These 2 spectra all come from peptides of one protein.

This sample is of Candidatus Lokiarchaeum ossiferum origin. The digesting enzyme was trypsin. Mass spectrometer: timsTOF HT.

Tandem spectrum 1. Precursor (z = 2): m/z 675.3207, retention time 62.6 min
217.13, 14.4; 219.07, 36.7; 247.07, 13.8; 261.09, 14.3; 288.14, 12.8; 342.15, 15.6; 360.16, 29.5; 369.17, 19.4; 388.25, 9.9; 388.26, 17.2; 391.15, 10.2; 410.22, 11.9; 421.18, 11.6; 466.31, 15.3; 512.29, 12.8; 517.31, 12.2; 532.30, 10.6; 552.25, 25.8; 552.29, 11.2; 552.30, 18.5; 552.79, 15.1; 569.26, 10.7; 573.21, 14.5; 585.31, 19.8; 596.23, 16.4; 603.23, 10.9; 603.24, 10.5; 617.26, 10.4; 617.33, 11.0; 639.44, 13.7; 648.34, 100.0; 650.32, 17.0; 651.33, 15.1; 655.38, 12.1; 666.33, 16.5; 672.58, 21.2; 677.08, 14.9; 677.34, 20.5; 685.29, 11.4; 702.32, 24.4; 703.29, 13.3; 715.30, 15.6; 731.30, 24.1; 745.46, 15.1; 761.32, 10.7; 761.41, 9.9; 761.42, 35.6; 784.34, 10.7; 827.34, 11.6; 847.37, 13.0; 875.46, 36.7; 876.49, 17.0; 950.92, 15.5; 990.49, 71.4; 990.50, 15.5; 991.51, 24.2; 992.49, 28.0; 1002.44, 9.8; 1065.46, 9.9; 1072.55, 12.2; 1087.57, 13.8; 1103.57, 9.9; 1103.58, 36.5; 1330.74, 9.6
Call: DMIDNIMEQLK
Posterior probability: 99%
Fragment assignments:
388.25,y3
648.34,y5
761.42,y6
875.46,y7
990.49,y8
1103.58,y9
552.29,y9²⁺
247.07,b2
360.16,b3
702.32,b6
342.15,b3-H2O
685.29,b6-NH3
552.79,y9²⁺ M+1

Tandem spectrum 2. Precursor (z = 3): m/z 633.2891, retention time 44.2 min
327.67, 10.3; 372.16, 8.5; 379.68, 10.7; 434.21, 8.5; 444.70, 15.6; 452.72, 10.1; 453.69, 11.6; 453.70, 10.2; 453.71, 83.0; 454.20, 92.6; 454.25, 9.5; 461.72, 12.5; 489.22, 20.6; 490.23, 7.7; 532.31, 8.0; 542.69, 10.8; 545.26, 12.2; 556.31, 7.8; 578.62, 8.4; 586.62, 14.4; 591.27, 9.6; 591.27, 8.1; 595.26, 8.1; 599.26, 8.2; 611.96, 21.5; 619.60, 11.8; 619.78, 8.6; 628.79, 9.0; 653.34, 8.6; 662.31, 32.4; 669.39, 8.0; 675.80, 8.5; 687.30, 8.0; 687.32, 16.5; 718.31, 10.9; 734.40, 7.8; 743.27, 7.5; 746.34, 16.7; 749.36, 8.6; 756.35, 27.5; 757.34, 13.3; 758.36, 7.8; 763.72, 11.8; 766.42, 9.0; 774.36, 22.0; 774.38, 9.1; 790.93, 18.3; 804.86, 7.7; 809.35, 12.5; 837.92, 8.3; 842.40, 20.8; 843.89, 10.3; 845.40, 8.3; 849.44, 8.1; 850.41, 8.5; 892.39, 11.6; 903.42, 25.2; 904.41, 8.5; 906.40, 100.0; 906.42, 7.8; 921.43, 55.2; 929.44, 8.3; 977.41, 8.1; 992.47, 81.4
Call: SHFLMASFAPM(+15.99)ATAEDR
Posterior probability: 99%
Fragment assignments:
490.23,y4
591.27,y5
662.31,y6
809.35,y7
906.40,y8
453.71,y8²⁺
489.22,y9²⁺
372.16,b3
687.32,b6
774.36,b7
921.43,b8
992.47,b9
545.26,b10²⁺
804.86,b15²⁺
842.40,y8-CH4SO
444.70,y8-H2O²⁺
756.35,b7-H2O
903.42,b8-H2O
611.96,precursor-CH4SO³⁺
454.20,y8²⁺ M+1

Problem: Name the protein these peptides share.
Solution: Tubulin-like protein CetZ (NEF87_000709, A0ABY6HLN9).

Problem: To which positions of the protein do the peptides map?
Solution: DMIDNIMEQLK (110-120), SHFLMASFAPMATAEDR (262-278).

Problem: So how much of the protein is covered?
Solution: Sequence coverage is 7% (28 of 424 residues).